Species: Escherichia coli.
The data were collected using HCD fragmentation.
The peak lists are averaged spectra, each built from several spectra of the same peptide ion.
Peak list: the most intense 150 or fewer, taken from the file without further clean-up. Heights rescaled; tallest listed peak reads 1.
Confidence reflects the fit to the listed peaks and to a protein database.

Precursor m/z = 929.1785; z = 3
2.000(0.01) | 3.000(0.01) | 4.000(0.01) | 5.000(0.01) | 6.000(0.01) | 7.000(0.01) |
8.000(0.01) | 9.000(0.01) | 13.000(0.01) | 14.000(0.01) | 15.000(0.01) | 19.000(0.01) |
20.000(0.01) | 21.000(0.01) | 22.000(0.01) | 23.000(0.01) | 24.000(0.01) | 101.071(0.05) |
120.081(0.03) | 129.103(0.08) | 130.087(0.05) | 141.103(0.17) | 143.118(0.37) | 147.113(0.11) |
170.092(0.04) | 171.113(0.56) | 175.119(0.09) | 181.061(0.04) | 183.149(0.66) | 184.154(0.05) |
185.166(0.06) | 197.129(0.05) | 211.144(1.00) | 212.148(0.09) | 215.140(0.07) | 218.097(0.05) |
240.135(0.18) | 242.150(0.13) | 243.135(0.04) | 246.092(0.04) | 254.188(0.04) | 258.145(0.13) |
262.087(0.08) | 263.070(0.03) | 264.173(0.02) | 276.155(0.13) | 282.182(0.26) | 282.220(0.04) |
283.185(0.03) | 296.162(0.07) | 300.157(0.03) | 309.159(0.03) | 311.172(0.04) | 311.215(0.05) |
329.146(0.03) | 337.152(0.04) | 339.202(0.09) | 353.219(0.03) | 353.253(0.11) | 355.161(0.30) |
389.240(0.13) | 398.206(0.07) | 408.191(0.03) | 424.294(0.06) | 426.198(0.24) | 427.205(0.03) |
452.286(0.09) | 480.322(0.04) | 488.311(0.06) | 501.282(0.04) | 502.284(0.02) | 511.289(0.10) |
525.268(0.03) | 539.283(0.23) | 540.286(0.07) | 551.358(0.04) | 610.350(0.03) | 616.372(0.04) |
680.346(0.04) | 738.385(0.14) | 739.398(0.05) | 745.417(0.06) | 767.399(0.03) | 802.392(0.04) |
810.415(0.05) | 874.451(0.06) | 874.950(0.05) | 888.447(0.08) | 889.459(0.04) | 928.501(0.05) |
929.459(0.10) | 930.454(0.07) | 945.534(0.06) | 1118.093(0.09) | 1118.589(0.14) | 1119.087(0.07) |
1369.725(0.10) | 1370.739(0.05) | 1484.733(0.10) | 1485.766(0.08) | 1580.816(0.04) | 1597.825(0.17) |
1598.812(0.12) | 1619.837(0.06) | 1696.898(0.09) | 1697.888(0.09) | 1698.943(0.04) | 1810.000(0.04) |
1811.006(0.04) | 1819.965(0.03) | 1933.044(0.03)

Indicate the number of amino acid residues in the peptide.
27 residues.

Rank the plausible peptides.
#1 AVAPLVPAADALVLDSTTLSIEQVIEK and a sodium ion in place of a proton (+21.982 Da), position not fixed by the fragments (99%)

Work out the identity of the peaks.
147.113 y1 | 276.155 y2 | 389.240 y3 | 488.311 y4 | 616.372 y5 | 745.417 y6 | 945.534 y8 | 1484.733 y13 | 1597.825 y14 | 1696.898 y15 | 1810.000 y16 | 1118.093 y21^2 | 171.113 b2 | 242.150 b3 | 339.202 b4 | 452.286 b5 | 551.358 b6 | 129.103 y1-H2O | 130.087 y1-NH3 | 258.145 y2-H2O | 1580.816 y14-NH3 | 143.118 a2 | 424.294 a5 | 240.135 int PAA | 282.182 int APL | 300.157 int DAL | 329.146 int AADA | 355.161 int PAAD | 426.198 int PAADA | 539.283 int PAADAL | 101.071 imm(Q) | 283.185 int APL 13C | 427.205 int PAADA 13C | 540.286 int PAADAL 13C | 1118.589 y21^2 13C | 1119.087 y21^2 13C2 | 1598.812 y14 13C | 1697.888 y15 13C | 1811.006 y16 13C

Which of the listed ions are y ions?
y1, y2, y3, y4, y5, y6, y8, y13, y14, y15, y16 and y21.

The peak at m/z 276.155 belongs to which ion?
The signal at m/z 276.155 corresponds to y2, namely the last 2 residues (EK), charge 1+.